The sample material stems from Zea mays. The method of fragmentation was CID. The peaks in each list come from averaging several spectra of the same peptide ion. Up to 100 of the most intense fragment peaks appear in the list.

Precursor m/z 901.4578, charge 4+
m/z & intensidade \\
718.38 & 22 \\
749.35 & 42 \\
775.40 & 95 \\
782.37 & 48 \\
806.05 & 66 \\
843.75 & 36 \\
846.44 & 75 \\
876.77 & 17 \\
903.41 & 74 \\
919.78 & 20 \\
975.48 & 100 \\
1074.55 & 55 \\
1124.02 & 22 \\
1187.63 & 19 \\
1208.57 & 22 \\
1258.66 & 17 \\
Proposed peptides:
- MHGGGPEVVAGKPLDHAYVSENVALVEAGC[Carbamidomethyl]INLAK (confidence 0.60)
Annotated peaks: y6 at 718.38 | y7 at 775.40 | y8 at 846.44 | y9 at 975.48 | y10 at 1074.55 | y11 at 1187.63 | y12 at 1258.66 | b22 3+ at 749.35 | b23 3+ at 782.37 | b24 2+ at 1208.57 | b24 3+ at 806.05 | b25 3+ at 843.75 | b26 3+ at 876.77 | b27 3+ at 919.78